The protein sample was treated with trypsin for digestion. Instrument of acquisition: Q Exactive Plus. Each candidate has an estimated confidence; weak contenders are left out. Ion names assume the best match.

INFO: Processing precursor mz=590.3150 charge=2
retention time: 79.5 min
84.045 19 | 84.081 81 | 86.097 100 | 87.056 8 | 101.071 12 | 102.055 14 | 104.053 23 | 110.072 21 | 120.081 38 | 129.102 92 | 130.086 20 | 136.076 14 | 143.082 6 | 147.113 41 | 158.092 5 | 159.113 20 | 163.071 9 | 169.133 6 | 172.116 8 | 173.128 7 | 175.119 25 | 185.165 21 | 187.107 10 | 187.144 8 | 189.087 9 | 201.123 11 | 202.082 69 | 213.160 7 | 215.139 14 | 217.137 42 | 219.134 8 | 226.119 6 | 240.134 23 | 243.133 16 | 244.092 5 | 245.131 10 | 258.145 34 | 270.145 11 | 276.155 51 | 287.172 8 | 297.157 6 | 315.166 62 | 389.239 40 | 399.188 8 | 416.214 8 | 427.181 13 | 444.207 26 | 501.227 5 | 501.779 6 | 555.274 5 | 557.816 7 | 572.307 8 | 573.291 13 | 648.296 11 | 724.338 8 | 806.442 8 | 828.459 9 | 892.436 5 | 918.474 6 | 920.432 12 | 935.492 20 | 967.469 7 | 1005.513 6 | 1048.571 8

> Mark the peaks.
147.113,y1 +K
806.442,y6
935.492,y7 +E
1048.571,y8 +L
245.131,b2 +ML
920.432,b7
129.102,y1-H2O
130.086,y1-NH3
918.474,y7-NH3
217.137,a2
892.436,a7
84.045,imm E-H2O
84.081,imm K-NH3
86.097,imm L/I
101.071,imm Q
102.055,imm E
104.053,imm M
120.081,imm F

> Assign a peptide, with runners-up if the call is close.
1. MLEDRFQLK (98%)

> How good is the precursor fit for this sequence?
Expected m/z 590.3132; deviation +3.1 ppm.

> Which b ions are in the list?
b2 and b7.

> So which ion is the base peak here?
At m/z 86.097 the ion is imm L/I, which denotes the immonium ion of leucine or isoleucine.